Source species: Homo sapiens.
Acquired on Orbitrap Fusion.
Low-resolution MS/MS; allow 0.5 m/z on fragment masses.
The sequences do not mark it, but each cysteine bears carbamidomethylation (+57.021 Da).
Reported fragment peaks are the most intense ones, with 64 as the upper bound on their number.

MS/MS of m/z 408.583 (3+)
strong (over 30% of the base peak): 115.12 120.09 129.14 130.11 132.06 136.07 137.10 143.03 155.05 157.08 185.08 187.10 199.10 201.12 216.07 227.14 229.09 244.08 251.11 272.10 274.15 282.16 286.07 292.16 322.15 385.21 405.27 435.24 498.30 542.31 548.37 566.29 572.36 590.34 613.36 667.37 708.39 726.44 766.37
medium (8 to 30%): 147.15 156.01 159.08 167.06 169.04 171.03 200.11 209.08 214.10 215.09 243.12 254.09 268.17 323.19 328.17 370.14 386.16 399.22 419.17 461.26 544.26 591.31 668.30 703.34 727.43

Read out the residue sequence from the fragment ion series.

Precursor record: m/z 408.583 | charge 3+ | neutral mass 1222.727 Da.

Reading from the C-terminal end, the y series starts at water plus a proton (19.018):
y ion 155.05: +136.03 = a stretch that the mass alone does not identify
y ion 292.16: +137.11 = H
y ion 405.27: +113.11 = L/I
y ion 542.31: +137.04 = H
y ion 613.36: +71.05 = A
y ion 726.44: +113.08 = L/I
The gap from the last y ion to the whole peptide (MH+) is 497.29, which corresponds to a stretch that the mass alone does not identify

Reading the b ions from the N-terminus, with a proton (1.007) as the start:
b ion 157.08: +156.07 = a mass that would fit R, or G + V
b ion 272.10: +115.02 = D
b ion 385.21: +113.11 = L/I
b ion 498.30: +113.09 = L/I

So far the sequence reads [gap 156.07]DLLLAHLH[gap 136.03], with masses in place of the unread parts. L = Leu or Ile.

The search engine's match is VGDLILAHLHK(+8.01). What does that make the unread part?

- VG: calculated 156.090, observed 156.07
- K(+8.01): calculated 136.109, observed 136.03
The peptide's calculated mass is 1222.728 Da.

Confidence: 0.99
Labelled peaks:
129.14 a2
137.10 y1-18
155.05 y1
157.08 b2
243.12 y6^3
244.08 a3
254.09 b3-18
272.10 b3
274.15 y2-18
292.16 y2
385.21 b4
405.27 y3
498.30 b5
542.31 y4
613.36 y5
726.44 y6
727.43 y6 13C